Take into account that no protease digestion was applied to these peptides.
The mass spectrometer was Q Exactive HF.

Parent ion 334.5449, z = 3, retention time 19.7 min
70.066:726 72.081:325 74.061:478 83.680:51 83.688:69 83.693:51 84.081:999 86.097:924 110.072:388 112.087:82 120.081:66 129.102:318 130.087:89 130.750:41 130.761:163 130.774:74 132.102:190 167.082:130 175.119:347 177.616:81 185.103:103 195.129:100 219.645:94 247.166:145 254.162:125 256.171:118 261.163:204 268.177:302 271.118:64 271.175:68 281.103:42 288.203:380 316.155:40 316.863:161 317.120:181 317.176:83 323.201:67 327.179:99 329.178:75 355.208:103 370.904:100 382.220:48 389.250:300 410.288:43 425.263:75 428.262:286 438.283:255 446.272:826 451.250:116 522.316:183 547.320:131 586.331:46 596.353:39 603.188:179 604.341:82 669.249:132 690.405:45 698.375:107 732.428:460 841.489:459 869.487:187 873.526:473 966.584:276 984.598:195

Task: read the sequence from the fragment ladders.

In neutral form, the 3+ precursor at m/z 334.5449 has a mass of 1000.613 Da.

Reading from the C-terminal end, the y series starts at water plus a proton (19.018):
y1 175.119: +156.101 = R
y2 288.203: +113.084 = L/I
y3 389.250: +101.047 = T
y4 446.272: +57.022 = G
y5 547.320: +101.048 = T
y6 604.341: +57.021 = G
y8 873.526: +269.185 = a mass that would fit L/I + R
From the end of the y ladder to the whole peptide (MH+): 128.09 = K

Reading, N- to C-terminus: K<gap 269.185>GTGTLR (unresolved stretches are given as masses). I and L are not distinguished.

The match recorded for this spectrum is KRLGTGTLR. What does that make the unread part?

RL weighs 269.185, for the gap of 269.185.
Whole peptide: calculated 1000.614 Da, measured 1000.613.

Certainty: 99%
Matched peaks:
* 175.12 = y1
* 288.20 = y2
* 389.25 = y3
* 195.13 = y3^2+
* 446.27 = y4
* 547.32 = y5
* 604.34 = y6
* 873.53 = y8
* 271.18 = y2-17
* 428.26 = y4-18
* 586.33 = y6-18
* 268.18 = b2-17
* 438.28 = b4-17
* 219.65 = b4-17^2+
* 596.35 = b6-17
* 74.06 = Imm-T
* 84.08 = Imm-K-17
* 86.10 = Imm-L/I
* 112.09 = Imm-R-17